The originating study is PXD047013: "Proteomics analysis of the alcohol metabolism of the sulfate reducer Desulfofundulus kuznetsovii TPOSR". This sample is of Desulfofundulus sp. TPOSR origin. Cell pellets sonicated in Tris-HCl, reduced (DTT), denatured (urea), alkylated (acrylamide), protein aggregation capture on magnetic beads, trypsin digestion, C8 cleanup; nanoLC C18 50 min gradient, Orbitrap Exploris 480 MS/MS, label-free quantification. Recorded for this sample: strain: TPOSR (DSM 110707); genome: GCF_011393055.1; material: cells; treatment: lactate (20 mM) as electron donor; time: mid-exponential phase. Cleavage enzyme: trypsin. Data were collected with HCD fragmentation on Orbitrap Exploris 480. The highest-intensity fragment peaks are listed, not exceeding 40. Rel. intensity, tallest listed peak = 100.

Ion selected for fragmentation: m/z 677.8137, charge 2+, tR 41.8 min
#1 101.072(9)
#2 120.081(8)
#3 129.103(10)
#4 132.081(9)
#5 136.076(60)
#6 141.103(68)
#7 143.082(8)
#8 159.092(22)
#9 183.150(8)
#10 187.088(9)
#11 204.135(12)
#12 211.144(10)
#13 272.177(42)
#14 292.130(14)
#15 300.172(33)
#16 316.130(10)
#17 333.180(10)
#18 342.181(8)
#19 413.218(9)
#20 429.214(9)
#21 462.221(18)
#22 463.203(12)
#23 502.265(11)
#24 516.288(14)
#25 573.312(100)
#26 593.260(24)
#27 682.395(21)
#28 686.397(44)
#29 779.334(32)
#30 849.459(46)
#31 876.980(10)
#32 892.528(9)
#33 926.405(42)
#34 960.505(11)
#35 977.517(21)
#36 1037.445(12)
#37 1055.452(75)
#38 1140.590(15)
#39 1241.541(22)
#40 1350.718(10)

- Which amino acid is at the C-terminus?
  It is lysine (K).

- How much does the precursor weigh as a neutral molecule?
  1353.613 Da, where the mass equals 2 times (m/z − 1.00728).

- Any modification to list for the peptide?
  None to report.

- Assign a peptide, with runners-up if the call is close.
  IWEFWMEEGK (0.99)

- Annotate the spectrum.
  1055.452 (y8); 272.177 (a2); 926.405 (y7); 300.172 (b2); 779.334 (y6); 593.260 (y5); 159.092 (immonium W); 1241.541 (y9); 462.221 (y4); 204.135 (y2); 1037.445 (y8-H2O); 333.180 (y3); 129.103 (y1-H2O); 429.214 (b3); 120.081 (immonium F)
Probably co-isolated: AAAQAVGLPLYQYLGGVNAR [z=3] - 143.082 (b2); 342.181 (b4); 413.218 (b5); 516.288 (y5); 573.312 (y6); 682.395 (b8); 686.397 (y7); 849.459 (y8); 892.528 (b10); 977.517 (y9); 1140.590 (y10); 1350.718 (y12)